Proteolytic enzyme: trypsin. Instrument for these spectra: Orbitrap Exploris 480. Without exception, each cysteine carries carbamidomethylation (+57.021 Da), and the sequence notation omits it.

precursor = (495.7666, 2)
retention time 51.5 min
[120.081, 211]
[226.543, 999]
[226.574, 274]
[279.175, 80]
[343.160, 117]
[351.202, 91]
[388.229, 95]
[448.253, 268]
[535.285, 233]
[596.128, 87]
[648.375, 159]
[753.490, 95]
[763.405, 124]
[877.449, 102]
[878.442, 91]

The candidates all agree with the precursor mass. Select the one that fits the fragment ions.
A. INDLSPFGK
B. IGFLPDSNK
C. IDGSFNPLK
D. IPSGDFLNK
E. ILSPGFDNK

Candidate A: INDLSPFGK. Matched ions (b and y): 7 for A, 1 for B, 1 for C, 1 for D and 1 for E.

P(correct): 99%
Fragment matches: 351.202 y3, 448.253 y4, 535.285 y5, 648.375 y6, 763.405 y7, 877.449 y8, 343.160 b3, 120.081 Imm-F